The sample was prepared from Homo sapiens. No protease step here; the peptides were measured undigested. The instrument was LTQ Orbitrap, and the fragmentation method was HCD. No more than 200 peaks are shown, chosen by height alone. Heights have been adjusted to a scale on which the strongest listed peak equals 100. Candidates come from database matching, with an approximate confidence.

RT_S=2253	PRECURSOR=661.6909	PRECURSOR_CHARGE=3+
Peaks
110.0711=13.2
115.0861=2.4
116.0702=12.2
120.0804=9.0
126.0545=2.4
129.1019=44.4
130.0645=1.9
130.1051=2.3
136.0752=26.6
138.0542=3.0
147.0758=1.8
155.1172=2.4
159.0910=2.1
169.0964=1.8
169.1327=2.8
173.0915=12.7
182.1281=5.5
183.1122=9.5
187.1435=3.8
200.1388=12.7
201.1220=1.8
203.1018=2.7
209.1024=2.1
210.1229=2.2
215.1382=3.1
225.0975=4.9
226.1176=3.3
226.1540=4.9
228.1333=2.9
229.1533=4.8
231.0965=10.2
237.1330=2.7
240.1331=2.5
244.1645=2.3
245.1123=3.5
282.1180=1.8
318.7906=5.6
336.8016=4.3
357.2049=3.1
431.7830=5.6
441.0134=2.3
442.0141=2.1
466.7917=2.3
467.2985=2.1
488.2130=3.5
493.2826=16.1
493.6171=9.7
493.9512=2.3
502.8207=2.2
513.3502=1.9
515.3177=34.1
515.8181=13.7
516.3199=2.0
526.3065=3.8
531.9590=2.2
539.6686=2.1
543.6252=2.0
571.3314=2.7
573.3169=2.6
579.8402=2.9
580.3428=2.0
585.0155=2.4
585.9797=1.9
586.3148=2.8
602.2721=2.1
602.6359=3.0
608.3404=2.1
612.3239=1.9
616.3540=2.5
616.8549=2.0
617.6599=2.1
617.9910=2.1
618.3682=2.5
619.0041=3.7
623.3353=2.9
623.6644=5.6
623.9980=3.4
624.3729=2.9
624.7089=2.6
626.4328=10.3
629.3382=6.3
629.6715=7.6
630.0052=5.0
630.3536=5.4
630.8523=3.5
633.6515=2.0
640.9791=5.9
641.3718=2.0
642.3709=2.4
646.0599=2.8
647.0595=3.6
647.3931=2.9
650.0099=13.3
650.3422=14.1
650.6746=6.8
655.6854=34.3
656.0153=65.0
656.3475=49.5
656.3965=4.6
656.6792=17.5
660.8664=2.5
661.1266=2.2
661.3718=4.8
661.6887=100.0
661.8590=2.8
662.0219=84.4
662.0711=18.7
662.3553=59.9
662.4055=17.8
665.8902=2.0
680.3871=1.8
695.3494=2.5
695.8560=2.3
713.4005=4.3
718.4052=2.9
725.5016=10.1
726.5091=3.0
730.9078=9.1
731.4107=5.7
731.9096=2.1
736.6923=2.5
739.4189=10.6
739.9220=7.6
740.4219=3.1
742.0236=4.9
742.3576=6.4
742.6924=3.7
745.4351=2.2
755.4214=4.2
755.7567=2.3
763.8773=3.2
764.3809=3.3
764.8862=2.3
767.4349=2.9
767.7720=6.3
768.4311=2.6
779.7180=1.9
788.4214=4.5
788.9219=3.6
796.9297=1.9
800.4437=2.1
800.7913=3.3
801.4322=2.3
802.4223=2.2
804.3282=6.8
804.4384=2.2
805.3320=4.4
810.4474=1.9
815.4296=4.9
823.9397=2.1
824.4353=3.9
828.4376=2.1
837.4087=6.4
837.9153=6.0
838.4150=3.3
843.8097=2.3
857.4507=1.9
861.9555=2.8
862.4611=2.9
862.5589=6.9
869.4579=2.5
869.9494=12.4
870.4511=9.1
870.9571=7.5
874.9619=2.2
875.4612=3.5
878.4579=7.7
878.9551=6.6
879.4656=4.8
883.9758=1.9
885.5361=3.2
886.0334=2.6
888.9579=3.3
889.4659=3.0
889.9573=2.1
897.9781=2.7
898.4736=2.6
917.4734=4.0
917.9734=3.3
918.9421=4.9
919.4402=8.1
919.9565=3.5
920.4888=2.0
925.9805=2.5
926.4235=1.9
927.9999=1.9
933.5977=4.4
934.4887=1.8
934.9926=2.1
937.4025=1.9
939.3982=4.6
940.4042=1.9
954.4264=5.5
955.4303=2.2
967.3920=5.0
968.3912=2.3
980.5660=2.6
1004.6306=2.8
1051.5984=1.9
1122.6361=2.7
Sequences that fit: {"QVYDYREKRARVVFGP": "90%"}
Molecular formula: C90H139N27O24
Calculated monoisotopic mass: 1982.0486 Da
Precursor error: +1.1 ppm
Backbone bonds with an ion: 9 of 15
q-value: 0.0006
Organism: Homo sapiens
Precursor neutral mass: 1982.051 Da
Order not fixed by the main ion series: Y5-R6, K8-R9, A10-F14
Annotation:
- y1, 116.0702
- immonium F, 120.0804
- immonium Y, 136.0752
- y2, 173.0915
- a2, 200.1388
- b2-H2O, 210.1229
- b2, 228.1333
- b4-H2O, 488.2130
- y9++, 515.3177
- y9++ iso1, 515.8181
- y9++ iso2, 516.3199
- y10++, 579.8402
- y10++ iso1, 580.3428
- y14+++, 585.9797
- y14+++ iso1, 586.3148
- y15+++, 619.0041
- prec-H2O+++, 655.6854
- prec-NH3+++, 656.0153
- prec-NH3+++ iso1, 656.3475
- prec-NH3+++ iso2, 656.6792
- prec+++, 661.6887
- prec+++ iso1, 662.0219
- prec+++ iso2, 662.3553
- y12-NH3++, 730.9078
- y12-NH3++ iso1, 731.4107
- y12-NH3++ iso2, 731.9096
- y12++, 739.4189
- y12++ iso1, 739.9220
- y12++ iso2, 740.4219
- y7, 745.4351
- y13-NH3++, 788.4214
- y13-NH3++ iso1, 788.9219
- y13++, 796.9297
- b13-NH3++, 823.9397
- b13-NH3++ iso1, 824.4353
- y14-H2O++, 869.4579
- y14-NH3++, 869.9494
- y14-NH3++ iso1, 870.4511
- y14-NH3++ iso2, 870.9571
- y14++, 878.4579
- y14++ iso1, 878.9551
- b15-NH3++, 925.9805
- y15++, 927.9999
- b15++, 934.4887
- b15++ iso1, 934.9926
- b7-NH3, 937.4025
- b7, 954.4264
- b7 iso1, 955.4303
Looks chimeric with: LTPRWTPKAAHVLRKPI, charge 3, m/z 662.07; its peaks: b2 215.1382, y2 229.1533, y4 513.3502, y5 626.4328, y6 725.5016, b6 755.4214, y7 862.5589, y8 933.5977, b8 980.5660, y9 1004.6306, b9 1051.5984, b10 1122.6361